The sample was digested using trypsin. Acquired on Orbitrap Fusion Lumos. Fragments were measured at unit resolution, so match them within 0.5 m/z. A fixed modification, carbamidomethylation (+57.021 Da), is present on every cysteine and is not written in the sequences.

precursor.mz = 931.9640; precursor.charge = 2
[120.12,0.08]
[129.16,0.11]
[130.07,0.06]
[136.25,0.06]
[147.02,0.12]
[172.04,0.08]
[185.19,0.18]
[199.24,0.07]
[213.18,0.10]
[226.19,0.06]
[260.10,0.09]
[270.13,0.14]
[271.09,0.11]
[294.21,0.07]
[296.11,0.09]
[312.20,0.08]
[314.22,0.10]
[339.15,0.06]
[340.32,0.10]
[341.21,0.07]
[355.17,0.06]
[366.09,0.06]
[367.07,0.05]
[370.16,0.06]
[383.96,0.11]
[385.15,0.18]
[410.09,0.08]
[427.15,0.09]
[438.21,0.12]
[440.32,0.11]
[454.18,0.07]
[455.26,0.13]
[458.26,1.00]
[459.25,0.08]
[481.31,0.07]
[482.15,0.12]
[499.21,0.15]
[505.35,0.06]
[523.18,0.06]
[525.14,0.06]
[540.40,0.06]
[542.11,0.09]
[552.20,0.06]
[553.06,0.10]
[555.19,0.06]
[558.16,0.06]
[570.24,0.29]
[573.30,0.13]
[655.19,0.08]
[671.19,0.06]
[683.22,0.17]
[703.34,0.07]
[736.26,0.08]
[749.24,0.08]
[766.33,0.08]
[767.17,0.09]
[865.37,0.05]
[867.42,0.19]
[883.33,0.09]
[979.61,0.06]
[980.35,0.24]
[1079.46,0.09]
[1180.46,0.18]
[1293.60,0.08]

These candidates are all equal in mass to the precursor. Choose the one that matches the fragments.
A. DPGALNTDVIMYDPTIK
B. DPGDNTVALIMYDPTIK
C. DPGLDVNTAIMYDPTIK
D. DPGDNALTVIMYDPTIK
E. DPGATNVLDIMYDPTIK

D = DPGDNALTVIMYDPTIK. Count of matched b and y ions: 14 for A, 13 for B, 11 for C, 18 for D and 12 for E.

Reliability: near certain, 99%
Matched peaks:
147.02 → y1+
260.10 → y2+
458.26 → y4+
573.30 → y5+
736.26 → y6+
867.42 → y7+
980.35 → y8+
1079.46 → y9+
540.40 → y9++
1180.46 → y10+
1293.60 → y11+
213.18 → b2+
270.13 → b3+
385.15 → b4+
499.21 → b5+
570.24 → b6+
683.22 → b7+
883.33 → b9+
129.16 → y1-H2O+
440.32 → y4-H2O+
555.19 → y5-H2O+
481.31 → b5-H2O+
482.15 → b5-NH3+
552.20 → b6-H2O+
553.06 → b6-NH3+
766.33 → b8-H2O+
767.17 → b8-NH3+
865.37 → b9-H2O+
979.61 → b10-NH3+
185.19 → a2+
542.11 → a6+
655.19 → a7+
136.25 → imm. Y
459.25 → y4+ M+1